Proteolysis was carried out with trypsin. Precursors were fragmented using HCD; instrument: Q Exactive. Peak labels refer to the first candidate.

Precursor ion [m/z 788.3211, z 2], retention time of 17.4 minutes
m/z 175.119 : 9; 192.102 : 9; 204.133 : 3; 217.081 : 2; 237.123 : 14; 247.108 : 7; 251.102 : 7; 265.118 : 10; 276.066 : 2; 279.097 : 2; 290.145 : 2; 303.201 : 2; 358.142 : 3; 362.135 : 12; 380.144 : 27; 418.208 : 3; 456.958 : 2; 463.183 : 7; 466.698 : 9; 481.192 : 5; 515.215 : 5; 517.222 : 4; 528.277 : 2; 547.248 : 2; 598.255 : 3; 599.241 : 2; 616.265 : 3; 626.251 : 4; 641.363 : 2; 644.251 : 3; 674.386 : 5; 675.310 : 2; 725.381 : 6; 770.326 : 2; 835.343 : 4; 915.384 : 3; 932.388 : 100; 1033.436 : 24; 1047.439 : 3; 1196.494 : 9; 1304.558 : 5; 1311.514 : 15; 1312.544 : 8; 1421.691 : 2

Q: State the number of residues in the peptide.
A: It contains 12 residues.

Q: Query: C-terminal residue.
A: Arginine (R).

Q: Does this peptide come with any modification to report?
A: Yes, carbamidomethylation on C7.

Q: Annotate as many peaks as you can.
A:
175.119 y1 +R
290.145 y2 +D
418.208 y3 +Q
547.248 y4 +E
675.310 y5 +Q
835.343 y6 +C[Carbamidomethyl]
932.388 y7 +P
466.698 y7^2+
1033.436 y8 +T
517.222 y8^2+
1196.494 y9 +Y
1311.514 y10 +D
265.118 b2 +YT
380.144 b3 +D
644.251 b5 +YT
247.108 b2-18
362.135 b3-18
626.251 b5-18
237.123 a2
616.265 a5
217.081 internal TD
251.102 internal DY-28
279.097 internal DY
481.192 internal TDYT

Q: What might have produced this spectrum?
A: YTDYTPC[Carbamidomethyl]QEQDR
Estimated confidence: 0.99